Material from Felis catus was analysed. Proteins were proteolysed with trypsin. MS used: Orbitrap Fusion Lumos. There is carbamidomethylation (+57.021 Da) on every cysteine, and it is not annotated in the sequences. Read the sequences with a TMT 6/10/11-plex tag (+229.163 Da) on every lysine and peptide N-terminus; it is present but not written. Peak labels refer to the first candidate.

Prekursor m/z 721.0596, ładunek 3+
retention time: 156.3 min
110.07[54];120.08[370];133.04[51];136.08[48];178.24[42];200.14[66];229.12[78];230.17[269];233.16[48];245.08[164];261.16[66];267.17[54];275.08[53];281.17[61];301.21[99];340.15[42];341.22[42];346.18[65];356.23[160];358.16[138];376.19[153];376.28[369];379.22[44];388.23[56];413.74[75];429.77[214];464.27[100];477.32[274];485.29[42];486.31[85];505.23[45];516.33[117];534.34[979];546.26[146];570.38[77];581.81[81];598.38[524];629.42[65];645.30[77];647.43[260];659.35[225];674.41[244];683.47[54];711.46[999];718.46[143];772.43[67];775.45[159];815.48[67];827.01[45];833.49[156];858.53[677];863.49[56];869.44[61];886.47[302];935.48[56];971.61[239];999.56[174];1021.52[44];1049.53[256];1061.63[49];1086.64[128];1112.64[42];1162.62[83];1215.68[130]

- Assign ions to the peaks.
  120.08 -> imm F, 886.47 -> y8, 230.17 -> cleaved tag, 1049.53 -> b7, 674.41 -> b4, 659.35 -> y6, 999.56 -> y9, 775.45 -> b5, 546.26 -> y5, 464.27 -> b2, 1162.62 -> b8, 772.43 -> y7, 346.18 -> y3, 869.44 -> y8-NH3, 935.48 -> b6, 133.04 -> imm C(cam), 341.22 -> int NLI, 1112.64 -> y10

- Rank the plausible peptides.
  FSPLTCNLINLLAENGR (confidence 0.99)
Apparently also in the isolation window: APSIIFIDELDAIGTK, 3+, precursor 721.09. Ions: 376.28 -> y1, 477.32 -> y2, 485.29 -> b3, 534.34 -> y3, 598.38 -> b4, 647.43 -> y4, 711.46 -> b5, 718.46 -> y5, 833.49 -> y6, 858.53 -> b6, 971.61 -> b7, 1086.64 -> b8, 1215.68 -> b9